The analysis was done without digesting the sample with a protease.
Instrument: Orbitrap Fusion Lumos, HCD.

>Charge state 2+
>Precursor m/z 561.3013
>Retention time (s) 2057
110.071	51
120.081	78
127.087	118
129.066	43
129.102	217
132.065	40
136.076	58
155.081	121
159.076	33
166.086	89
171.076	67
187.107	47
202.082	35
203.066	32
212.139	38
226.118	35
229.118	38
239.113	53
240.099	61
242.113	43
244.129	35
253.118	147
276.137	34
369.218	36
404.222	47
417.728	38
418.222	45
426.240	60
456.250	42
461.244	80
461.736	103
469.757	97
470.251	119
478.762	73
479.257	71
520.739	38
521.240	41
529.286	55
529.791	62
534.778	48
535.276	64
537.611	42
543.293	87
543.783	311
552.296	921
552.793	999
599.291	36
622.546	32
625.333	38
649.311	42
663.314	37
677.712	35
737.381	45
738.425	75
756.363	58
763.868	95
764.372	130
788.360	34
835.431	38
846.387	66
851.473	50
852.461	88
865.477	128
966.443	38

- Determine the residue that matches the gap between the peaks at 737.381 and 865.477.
  The gap amounts to 128.096; the matching residue is lysine (K) at residue mass 128.095.

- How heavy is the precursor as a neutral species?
  Mass (neutral) 1120.588 Da, computed as (m/z − 1.00728) × 2.

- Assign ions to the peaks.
    166.086 y_1
  253.118 y_2
  737.381 y_6
  865.477 y_7
  478.762 b_8^2+
  239.113 b_2-H2O
  240.099 b_2-NH3
  625.333 b_5-NH3
  369.218 b_6-H2O^2+
  851.473 b_7-H2O
  852.461 b_7-NH3
  426.240 b_7-H2O^2+
  469.757 b_8-H2O^2+
  470.251 b_8-NH3^2+
  552.296 precursor-H2O^2+
  552.793 precursor-NH3^2+
  202.082 NS internal
  120.081 imm. F

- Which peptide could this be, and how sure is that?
  QQKKELNSF - very high

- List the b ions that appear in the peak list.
  b8.